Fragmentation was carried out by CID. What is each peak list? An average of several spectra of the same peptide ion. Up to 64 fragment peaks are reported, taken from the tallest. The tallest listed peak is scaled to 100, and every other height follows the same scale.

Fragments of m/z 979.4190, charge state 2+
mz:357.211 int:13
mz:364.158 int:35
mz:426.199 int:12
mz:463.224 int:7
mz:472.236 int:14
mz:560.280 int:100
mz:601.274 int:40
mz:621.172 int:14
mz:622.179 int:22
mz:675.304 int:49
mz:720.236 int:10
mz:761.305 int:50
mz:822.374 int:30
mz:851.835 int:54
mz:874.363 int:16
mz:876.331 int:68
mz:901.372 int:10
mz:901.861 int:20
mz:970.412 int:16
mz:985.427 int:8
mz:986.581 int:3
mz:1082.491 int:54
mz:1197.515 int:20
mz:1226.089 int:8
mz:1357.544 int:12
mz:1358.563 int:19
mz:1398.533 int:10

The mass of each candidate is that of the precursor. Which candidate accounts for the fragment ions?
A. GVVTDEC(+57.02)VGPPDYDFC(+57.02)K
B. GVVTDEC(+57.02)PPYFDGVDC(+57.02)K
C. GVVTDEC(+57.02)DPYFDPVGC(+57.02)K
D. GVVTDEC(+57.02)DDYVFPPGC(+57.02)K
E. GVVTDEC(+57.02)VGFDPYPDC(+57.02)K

The answer is C. Matched ions (b and y): 8 for A, 8 for B, 17 for C, 11 for D and 8 for E.

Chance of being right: 99%
Labelled peaks:
m/z 560.280: y5+
m/z 876.331: b8+
m/z 851.835: y14++
m/z 1082.491: y9+
m/z 761.305: b7+
m/z 675.304: y6+
m/z 601.274: b6+
m/z 364.158: y3+
m/z 822.374: y7+
m/z 901.861: y15++ M+1
m/z 1197.515: y10+
m/z 1358.563: y11+ M+1
m/z 970.412: prec-H2O++
m/z 472.236: b5+
m/z 357.211: b4+
m/z 1357.544: y11+
m/z 1398.533: b12+
m/z 901.372: y15++
m/z 985.427: y8+
m/z 463.224: y4+